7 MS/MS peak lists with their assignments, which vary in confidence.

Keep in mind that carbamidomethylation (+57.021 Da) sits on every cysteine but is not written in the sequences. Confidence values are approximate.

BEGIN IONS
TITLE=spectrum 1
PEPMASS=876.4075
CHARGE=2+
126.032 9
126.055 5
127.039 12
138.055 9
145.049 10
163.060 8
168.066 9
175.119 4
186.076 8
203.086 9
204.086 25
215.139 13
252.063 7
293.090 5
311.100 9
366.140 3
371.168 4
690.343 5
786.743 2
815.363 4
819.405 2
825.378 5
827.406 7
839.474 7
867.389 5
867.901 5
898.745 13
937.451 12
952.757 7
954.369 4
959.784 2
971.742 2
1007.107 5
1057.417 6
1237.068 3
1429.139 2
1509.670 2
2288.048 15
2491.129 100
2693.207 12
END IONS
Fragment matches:
  175.119 y1 +R
  937.451 y9
  371.168 b3 +NQQ
  815.363 b7
  839.474 y9-H3PO4
  827.406 precursor-H3PO4++
  867.389 precursor-H2O++
  867.901 precursor-NH3++
Top hit: NQQSQQTPVTGS(+79.97)IAGR [45%]; alternatively NQQSQQTPVT(+79.97)GSIAGR [15%]
Same sequence; the site is what is uncertain.

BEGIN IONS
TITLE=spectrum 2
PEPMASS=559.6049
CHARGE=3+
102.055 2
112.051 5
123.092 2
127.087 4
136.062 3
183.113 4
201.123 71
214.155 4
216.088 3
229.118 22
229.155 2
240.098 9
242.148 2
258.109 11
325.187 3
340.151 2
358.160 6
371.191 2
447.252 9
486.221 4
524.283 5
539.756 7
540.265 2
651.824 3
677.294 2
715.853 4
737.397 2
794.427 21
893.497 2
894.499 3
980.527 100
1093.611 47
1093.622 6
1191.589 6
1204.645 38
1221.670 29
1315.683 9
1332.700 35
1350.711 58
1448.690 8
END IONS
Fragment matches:
  539.756 y10++
  1191.589 y11 +I
  1448.690 y13 +EQ
  229.118 b2 +DL
  358.160 b3 +E
  486.221 b4 +Q
  524.283 y6-H3PO4
  794.427 y8-H3PO4
  893.497 y9-H3PO4
  447.252 y9-H3PO4++
  980.527 y10-H3PO4
  1093.611 y11-H3PO4
  1221.670 y12-H3PO4
  1350.711 y13-H3PO4
  340.151 b3-H2O
  201.123 a2
  214.155 int(QI-CO)
  240.098 int(EQ-H2O)
  242.148 int(QI)
  258.109 int(EQ)
  371.191 int(LEQ)
  102.055 immonium E
  894.499 y9-H3PO4 isotope
Top hit: DLEQISVNRPPS(+79.97)GGK [99%]
Molecular formula: C67H114N21O27P

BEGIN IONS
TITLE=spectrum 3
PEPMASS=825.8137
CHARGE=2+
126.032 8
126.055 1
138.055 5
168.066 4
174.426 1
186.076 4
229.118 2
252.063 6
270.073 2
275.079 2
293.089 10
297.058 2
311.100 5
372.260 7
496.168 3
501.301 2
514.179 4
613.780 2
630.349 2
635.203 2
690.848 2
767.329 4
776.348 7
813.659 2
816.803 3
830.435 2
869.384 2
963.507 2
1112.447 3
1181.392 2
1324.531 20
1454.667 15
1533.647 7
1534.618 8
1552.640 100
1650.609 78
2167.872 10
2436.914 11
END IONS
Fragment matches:
  372.260 y3 +PKK
  501.301 y4 +E
  630.349 y5 +E
  830.435 y7 +AE
  1112.447 y9 +S(+79.97)D
  229.118 b2 +VE
  1324.531 y11-H3PO4
  1181.392 b10-H3PO4
  816.803 precursor-H2O++
  1650.609 precursor
Top hit: VET(+79.97)ES(+79.97)DAEEEPKK [90%]
Molecular formula: C61H101N15O34P2

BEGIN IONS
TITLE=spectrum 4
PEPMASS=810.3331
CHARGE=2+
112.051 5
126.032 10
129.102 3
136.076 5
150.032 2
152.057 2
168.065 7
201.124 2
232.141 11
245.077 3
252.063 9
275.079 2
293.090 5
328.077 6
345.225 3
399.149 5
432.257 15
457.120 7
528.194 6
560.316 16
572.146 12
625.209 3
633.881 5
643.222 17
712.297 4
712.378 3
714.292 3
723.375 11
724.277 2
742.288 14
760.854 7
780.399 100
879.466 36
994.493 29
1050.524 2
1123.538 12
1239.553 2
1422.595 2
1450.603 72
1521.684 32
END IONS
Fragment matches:
  232.141 y2 +GR
  345.225 y3 +L
  432.257 y4 +S
  560.316 y5 +Q
  723.375 y6 +Y
  780.399 y7 +G
  879.466 y8 +V
  994.493 y9 +D
  1123.538 y10 +E
  399.149 b4-H3PO4
  528.194 b5-H3PO4
  643.222 b6-H3PO4
  742.288 b7-H3PO4
  201.124 int(SL)
  245.077 int(DE)
  136.076 immonium Y
Top hit: VS(+79.97)DDEDVGYQSLGR [99%]
Molecular formula: C63H99N18O30P

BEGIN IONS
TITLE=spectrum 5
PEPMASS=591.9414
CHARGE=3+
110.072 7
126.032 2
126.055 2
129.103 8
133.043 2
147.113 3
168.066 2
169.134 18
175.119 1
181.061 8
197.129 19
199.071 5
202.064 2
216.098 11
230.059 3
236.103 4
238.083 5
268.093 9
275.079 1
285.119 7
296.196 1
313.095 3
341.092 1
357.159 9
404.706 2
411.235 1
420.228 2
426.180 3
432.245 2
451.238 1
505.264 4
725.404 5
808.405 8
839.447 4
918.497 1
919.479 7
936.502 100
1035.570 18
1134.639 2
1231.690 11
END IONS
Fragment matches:
  147.113 y1 +K
  432.245 y4 +PST
  725.404 y6 +HR
  839.447 y7 +N
  420.228 y7++
  936.502 y8 +P
  1035.570 y9 +V
  1134.639 y10 +V
  1231.690 y11 +P
  216.098 b2 +SQ
  129.103 y1-H2O
  918.497 y8-H2O
  919.479 y8-NH3
  199.071 b2-NH3
  285.119 b3-H3PO4
  169.134 int(PV-CO)
  197.129 int(PV)
  296.196 int(PVV)
  357.159 int(CPV)
  505.264 int(PNHR)
  110.072 immonium H
  133.043 immonium C(cam)
Top hit: SQS(+79.97)CPVVPNHRPSTK [98%]
Molecular formula: C70H117N24O26PS

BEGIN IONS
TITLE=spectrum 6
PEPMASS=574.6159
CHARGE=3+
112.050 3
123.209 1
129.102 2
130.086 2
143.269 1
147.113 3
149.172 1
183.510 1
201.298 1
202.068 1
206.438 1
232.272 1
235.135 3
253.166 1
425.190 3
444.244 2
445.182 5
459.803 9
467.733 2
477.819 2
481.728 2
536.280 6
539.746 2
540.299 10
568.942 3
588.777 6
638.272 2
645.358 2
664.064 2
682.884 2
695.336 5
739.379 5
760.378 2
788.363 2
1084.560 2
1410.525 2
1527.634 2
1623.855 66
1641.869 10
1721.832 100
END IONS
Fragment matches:
  147.113 y1 +K
  645.358 y6
  760.378 y7 +D
  1084.560 y10 +PNL
  638.272 b5
  425.190 b7++ +PN
  481.728 b8++ +L
  588.777 b10++ +DV
  695.336 b12++ +VN
  788.363 b14++ +AD
  129.102 y1-H2O
  130.086 y1-NH3
  235.135 b4-H3PO4++
  540.299 b5-H3PO4
  739.379 b14-H3PO4++
  568.942 precursor-NH3+++
  1721.832 precursor
Top hit: RRS(+79.97)SAPNLDVVNADK [50%]; alternatively RRSS(+79.97)APNLDVVNADK [50%]
Same sequence; the site is what is uncertain.

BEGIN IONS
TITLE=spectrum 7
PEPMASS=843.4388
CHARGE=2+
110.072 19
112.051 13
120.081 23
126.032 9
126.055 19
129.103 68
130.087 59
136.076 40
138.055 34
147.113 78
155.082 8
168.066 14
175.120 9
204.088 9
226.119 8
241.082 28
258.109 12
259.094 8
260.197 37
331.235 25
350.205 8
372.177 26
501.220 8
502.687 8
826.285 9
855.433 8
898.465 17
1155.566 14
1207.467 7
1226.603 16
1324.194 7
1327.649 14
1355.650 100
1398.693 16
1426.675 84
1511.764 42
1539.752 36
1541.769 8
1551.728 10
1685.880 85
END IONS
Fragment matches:
  147.113 y1 +K
  260.197 y2 +L
  331.235 y3 +A
  259.094 b2 +(+42.01)-SE
  372.177 b3 +L
  501.220 b4 +E
  898.465 b7 +QLR
  1155.566 b9 +QE
  1226.603 b10 +A
  1355.650 b11 +E
  1426.675 b12 +A
  129.103 y1-H2O
  130.087 y1-NH3
  241.082 b2-H2O
  1327.649 a11
  1398.693 a12
  1685.880 precursor
  258.109 int(EQ)
Top hit: (+42.01)-SELEQLRQEAEALK [99%]
Molecular formula: C71H120N20O27

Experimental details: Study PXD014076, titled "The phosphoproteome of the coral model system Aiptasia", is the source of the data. Taxon: Exaiptasia diaphana. For digestion, trypsin was used. Processing: isotope clusters collapsed and converted to charge 1; other peaks left as measured.